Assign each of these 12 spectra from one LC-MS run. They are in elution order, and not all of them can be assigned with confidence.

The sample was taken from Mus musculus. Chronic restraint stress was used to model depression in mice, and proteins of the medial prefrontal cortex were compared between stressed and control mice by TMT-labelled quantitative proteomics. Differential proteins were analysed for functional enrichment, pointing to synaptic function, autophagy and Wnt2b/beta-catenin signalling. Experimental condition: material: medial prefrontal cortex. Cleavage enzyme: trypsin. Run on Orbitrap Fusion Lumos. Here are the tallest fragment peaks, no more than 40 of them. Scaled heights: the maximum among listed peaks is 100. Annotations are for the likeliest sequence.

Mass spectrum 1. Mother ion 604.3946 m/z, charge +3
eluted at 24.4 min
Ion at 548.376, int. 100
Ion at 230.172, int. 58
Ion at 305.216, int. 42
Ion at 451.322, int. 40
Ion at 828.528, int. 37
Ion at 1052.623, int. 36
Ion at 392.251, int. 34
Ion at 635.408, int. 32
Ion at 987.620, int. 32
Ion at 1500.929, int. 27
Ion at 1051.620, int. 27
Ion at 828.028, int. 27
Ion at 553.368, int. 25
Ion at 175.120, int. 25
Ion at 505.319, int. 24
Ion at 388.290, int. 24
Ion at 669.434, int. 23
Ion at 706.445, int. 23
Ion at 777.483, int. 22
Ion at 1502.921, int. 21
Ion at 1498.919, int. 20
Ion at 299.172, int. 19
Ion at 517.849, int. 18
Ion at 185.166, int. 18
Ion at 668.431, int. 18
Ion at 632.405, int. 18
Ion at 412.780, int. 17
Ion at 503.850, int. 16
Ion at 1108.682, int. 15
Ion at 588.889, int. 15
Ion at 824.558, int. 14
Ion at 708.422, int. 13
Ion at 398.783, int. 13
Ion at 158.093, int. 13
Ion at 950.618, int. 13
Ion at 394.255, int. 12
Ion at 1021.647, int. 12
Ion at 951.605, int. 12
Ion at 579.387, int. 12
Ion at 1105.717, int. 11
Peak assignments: y1 (451.322), y2 (548.376), y3 (635.408), y4 (706.445), y5 (777.483), y7 (987.620), b1 (392.251), b2 (824.558), b2 2+ (412.780), b4 2+ (517.849), b5 2+ (553.368), b6 2+ (588.889), b7 2+ (632.405), whole tag (305.216)
Peptide matches:
1. (tmtpro)-SK(tmtpro)PLAASPK(tmtpro) 90%

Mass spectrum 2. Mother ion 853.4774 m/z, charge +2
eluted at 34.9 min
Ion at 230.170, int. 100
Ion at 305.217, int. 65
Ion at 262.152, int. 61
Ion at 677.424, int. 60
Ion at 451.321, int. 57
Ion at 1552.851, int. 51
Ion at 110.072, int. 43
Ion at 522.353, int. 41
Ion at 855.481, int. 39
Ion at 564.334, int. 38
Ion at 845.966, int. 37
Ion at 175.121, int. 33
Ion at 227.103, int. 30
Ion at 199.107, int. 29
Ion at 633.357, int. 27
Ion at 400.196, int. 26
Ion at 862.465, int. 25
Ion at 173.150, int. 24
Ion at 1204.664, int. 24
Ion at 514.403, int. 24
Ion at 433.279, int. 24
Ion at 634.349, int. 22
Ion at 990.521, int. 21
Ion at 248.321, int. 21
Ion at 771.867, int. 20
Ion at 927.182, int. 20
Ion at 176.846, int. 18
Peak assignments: nothing assigned
Peptide matches: unidentified

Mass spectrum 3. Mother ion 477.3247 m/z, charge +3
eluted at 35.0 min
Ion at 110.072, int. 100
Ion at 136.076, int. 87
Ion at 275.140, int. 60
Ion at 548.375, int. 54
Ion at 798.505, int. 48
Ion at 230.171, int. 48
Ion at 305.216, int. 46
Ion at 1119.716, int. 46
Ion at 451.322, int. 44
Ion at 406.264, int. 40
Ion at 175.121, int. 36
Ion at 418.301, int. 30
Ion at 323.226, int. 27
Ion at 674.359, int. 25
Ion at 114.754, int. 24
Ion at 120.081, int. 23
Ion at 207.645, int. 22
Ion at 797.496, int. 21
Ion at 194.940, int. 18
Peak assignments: nothing assigned
Peptide matches: not identified

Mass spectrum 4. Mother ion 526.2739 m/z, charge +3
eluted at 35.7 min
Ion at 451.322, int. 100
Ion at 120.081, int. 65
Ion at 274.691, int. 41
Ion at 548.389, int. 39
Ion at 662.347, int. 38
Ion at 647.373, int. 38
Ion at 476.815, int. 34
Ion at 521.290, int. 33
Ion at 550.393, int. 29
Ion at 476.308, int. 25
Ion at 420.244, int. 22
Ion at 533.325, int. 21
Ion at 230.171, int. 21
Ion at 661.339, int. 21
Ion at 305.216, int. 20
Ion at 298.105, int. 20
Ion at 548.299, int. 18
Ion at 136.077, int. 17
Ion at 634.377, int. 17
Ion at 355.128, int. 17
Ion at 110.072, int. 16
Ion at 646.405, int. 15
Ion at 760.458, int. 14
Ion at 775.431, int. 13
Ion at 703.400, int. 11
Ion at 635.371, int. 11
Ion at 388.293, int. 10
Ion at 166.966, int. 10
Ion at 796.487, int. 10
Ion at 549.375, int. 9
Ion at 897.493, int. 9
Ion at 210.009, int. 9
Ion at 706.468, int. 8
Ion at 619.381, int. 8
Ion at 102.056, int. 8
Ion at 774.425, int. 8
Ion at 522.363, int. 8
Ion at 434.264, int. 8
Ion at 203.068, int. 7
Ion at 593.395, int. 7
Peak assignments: nothing assigned
Peptide matches: unidentified

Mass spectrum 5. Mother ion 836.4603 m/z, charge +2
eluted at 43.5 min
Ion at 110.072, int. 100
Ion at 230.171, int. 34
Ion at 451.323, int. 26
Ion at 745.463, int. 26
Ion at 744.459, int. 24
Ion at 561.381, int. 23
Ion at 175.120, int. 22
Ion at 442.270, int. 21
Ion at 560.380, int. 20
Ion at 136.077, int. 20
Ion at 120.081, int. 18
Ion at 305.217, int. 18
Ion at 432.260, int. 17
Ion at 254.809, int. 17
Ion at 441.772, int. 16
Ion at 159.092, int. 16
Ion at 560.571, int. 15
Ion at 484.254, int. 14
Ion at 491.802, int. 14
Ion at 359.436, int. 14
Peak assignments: nothing assigned
Peptide matches: no peptide assigned

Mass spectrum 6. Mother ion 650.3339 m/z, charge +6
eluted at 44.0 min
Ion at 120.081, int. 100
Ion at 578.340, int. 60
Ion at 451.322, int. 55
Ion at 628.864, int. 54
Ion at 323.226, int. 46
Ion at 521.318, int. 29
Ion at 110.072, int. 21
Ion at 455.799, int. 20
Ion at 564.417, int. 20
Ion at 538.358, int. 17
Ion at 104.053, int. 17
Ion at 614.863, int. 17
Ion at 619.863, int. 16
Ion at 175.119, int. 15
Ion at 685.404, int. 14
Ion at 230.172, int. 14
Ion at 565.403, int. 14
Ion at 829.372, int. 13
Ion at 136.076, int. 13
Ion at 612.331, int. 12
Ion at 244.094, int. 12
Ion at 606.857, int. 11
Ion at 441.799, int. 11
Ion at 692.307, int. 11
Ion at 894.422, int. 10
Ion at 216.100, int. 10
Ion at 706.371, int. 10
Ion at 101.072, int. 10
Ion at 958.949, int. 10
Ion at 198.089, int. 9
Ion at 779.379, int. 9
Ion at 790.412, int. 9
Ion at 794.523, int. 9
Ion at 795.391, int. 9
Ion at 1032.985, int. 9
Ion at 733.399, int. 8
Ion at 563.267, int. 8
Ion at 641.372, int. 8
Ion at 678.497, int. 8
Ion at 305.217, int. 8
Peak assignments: nothing assigned
Peptide matches: unassigned

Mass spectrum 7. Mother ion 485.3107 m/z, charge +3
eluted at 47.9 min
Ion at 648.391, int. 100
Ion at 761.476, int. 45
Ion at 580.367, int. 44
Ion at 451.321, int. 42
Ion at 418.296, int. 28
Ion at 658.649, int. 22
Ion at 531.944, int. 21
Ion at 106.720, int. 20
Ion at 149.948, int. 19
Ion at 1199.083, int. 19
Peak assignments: y1 (451.321), y2 (580.367), b1 (418.296), b3 (648.391), b4 (761.476)
Peptide matches:
1. (tmtpro)-LTELLEK(tmtpro) 90%

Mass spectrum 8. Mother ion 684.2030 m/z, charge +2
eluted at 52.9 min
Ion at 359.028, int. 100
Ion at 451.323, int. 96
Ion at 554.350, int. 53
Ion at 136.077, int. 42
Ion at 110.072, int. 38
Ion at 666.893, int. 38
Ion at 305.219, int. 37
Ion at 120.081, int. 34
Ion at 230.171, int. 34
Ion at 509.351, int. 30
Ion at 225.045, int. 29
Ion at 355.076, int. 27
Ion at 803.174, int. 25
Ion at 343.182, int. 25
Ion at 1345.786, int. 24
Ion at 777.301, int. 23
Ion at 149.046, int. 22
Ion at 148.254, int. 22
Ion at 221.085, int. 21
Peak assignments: nothing assigned
Peptide matches: unassigned

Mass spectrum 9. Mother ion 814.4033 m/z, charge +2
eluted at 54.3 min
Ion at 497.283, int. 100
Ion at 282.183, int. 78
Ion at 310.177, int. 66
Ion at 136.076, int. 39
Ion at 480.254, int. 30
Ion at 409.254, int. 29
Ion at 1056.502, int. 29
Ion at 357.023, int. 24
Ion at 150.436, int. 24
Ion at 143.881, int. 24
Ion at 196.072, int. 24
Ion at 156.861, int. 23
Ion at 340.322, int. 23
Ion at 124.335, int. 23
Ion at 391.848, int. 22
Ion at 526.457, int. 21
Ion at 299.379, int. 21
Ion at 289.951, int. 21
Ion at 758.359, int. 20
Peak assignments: nothing assigned
Peptide matches: not identified

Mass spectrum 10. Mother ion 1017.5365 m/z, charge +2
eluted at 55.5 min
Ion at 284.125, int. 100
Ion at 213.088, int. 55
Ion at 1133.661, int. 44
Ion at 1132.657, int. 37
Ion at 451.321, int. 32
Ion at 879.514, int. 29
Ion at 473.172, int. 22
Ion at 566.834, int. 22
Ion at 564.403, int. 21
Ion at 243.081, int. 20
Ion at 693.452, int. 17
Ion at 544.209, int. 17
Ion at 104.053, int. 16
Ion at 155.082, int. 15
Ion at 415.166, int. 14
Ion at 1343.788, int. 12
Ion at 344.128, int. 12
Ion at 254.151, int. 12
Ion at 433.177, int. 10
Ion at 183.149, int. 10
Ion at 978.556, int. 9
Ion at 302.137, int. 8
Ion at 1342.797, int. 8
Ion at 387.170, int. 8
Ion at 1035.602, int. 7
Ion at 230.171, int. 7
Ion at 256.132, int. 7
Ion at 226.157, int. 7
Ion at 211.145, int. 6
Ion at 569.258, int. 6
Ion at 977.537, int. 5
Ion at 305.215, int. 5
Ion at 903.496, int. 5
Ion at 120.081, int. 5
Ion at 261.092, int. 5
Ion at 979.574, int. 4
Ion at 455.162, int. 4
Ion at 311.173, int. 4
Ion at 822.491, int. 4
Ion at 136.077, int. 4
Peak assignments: nothing assigned
Peptide matches: no confident match

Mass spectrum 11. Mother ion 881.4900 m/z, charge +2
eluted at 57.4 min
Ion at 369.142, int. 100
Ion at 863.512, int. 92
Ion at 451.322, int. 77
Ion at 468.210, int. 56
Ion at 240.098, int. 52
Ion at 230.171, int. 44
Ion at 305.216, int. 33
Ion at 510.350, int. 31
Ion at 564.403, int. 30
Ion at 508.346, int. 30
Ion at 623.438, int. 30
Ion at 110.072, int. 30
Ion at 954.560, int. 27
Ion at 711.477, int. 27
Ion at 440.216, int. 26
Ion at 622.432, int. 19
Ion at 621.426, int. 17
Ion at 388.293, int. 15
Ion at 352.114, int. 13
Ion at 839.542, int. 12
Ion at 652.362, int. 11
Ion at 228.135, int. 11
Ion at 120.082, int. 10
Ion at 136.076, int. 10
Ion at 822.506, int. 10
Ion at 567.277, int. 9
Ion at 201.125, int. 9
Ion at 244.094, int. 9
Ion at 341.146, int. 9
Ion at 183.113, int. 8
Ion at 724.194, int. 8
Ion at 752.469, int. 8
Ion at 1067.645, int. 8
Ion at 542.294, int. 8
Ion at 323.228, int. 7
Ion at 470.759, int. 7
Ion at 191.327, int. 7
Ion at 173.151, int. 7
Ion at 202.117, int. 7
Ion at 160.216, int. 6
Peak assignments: nothing assigned
Peptide matches: unidentified

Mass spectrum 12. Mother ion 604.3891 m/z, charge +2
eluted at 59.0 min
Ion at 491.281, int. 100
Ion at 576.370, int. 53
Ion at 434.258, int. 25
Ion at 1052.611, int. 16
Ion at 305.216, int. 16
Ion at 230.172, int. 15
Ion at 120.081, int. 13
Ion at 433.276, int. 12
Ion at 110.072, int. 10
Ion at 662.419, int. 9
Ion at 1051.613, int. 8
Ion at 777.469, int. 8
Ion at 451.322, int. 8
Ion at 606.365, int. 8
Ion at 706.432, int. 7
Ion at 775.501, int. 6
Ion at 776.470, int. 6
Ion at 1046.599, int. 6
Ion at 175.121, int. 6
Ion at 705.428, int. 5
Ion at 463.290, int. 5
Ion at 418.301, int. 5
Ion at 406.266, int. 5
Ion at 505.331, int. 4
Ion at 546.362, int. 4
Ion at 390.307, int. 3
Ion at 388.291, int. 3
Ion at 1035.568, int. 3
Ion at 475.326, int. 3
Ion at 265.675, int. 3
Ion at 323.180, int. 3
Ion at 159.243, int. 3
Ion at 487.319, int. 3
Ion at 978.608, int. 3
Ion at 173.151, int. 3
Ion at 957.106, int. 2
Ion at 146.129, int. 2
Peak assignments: nothing assigned
Peptide matches: not identified